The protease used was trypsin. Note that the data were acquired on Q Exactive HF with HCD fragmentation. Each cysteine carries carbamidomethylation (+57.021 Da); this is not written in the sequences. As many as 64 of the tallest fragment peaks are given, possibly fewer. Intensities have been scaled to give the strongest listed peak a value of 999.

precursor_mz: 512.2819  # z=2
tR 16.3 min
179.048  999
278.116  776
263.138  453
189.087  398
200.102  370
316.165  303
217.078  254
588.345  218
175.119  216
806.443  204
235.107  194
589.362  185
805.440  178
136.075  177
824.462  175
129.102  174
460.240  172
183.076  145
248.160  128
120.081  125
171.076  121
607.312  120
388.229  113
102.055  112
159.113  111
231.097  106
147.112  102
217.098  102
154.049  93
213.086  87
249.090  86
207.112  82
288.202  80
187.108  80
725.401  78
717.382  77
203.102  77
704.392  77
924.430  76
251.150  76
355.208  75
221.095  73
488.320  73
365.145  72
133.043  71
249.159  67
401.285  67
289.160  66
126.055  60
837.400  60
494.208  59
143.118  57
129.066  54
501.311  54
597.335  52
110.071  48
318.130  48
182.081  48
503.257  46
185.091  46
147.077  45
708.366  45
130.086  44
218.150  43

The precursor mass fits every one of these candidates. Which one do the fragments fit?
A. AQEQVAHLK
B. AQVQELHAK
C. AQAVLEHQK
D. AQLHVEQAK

Candidate B, AQVQELHAK.

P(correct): 99%
Ions assigned: imm. E (102.055), imm. H (110.071), y1-H2O (129.102), y1-NH3 (130.086), y1 (147.112), b2-NH3 (183.076), b2 (200.102), y2 (218.150), y3 (355.208), y5 (597.335), y6-NH3 (708.366), y6 (725.401), y7 (824.462)